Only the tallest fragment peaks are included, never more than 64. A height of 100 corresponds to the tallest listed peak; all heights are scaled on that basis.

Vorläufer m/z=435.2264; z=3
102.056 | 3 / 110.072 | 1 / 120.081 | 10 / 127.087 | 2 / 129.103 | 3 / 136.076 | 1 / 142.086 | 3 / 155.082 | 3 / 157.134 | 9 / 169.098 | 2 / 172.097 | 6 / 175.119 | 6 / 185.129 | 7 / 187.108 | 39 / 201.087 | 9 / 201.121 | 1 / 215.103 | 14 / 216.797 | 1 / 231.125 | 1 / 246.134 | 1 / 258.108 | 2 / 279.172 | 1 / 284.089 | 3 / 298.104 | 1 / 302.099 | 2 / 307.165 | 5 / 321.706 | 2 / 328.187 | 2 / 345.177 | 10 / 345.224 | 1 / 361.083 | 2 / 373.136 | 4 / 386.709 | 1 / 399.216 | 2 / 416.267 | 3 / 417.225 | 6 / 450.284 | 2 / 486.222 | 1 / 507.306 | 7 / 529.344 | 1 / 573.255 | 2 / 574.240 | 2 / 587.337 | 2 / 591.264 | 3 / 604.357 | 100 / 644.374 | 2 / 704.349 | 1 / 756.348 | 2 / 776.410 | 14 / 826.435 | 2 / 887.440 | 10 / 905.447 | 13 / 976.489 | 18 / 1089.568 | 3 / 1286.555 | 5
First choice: DVIAEGDPGFKR
Estimated confidence: very strong, 99%
Mods: none; Calculated monoisotopic mass: 1302.6568 Da; Precursor error: +0.4 ppm; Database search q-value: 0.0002; Measured neutral mass: 1302.657 Da; Residues whose order the peaks leave open: D1-V2, G6-D7, F10-K11
Peak labels: 604.357 y5+ | 187.108 a2+ | 976.489 y9+ | 776.410 y7+ | 215.103 b2+ | 905.447 y8+ | 887.440 y8-H2O+ | 120.081 imm(F) | 201.087 internal AE | 157.134 internal IA-CO | 185.129 internal IA | 507.306 y4+ | 175.119 y1+ | 373.136 internal AEGD | 155.082 internal PG | 102.056 imm(E) | 284.089 internal EGD-H2O | 1089.568 y10+ | 127.087 internal PG-CO | 302.099 internal EGD | 450.284 y3+ | 328.187 b3+ | 587.337 y5-NH3+ | 258.108 internal AEG

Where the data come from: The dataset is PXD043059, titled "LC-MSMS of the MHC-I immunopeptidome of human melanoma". Source species: Homo sapiens. Recorded for this sample: extract: MHC class I immunoprecipitated peptides. No enzymatic digestion preceded the measurement of these peptides. The spectra were recorded on orbitrap.